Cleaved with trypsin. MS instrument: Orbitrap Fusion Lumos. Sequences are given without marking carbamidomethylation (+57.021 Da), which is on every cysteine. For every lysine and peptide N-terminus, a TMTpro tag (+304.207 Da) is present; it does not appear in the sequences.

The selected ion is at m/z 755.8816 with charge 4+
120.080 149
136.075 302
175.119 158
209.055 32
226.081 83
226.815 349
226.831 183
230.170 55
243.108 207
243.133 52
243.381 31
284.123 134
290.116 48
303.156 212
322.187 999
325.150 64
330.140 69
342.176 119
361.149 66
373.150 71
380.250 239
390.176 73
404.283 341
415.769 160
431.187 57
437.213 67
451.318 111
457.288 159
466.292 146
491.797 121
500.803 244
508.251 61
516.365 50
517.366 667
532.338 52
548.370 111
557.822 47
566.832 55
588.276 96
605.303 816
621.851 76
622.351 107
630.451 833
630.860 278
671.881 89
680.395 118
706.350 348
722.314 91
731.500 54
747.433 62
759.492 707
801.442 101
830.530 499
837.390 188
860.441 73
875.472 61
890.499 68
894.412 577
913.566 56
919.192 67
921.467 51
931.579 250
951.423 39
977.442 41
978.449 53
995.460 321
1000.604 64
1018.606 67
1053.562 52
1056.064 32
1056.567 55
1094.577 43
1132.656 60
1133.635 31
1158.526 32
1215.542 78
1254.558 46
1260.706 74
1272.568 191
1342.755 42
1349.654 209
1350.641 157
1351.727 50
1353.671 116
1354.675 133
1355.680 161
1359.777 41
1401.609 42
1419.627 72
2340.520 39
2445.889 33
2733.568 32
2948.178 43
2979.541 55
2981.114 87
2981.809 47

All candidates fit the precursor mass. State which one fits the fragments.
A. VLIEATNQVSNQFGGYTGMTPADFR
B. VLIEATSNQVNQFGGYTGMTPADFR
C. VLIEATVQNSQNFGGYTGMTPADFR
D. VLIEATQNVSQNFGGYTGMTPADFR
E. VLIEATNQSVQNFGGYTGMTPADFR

Candidate B, VLIEATSNQVNQFGGYTGMTPADFR. b and y ions that find a matching peak: 21 for A, 24 for B, 21 for C, 21 for D and 22 for E.

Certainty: near certain
Ion assignments:
imm F 120.08
imm Y 136.08
y(1)+ 175.12
internal-NQ 243.11
internal-IE 243.13
internal-PAD 284.12
internal-TGM 290.12
y(5)++ 303.16
y(2)+ 322.19
internal-SNQ 330.14
internal-NQV 342.18
internal-NQF 390.18
b(1)+ 404.28
internal-TSNQ 431.19
y(3)+ 437.21
y(4)+ 508.25
b(2)+ 517.37
y(5)-NH3+ 588.28
y(5)+ 605.30
b(3)+ 630.45
y(6)+ 706.35
a(4)+ 731.50
b(4)+ 759.49
b(5)+ 830.53
y(7)+ 837.39
y(8)+ 894.41
b(6)-H2O+ 913.57
b(6)+ 931.58
y(9)-H2O+ 977.44
y(9)+ 995.46
b(7)-H2O+ 1000.60
b(7)+ 1018.61
b(8)+ 1132.66
y(10)+ 1158.53
y(11)+ 1215.54
y(12)-H2O+ 1254.56
b(9)+ 1260.71
y(12)+ 1272.57
b(10)-NH3+ 1342.76
b(10)+ 1359.78
y(13)+ 1419.63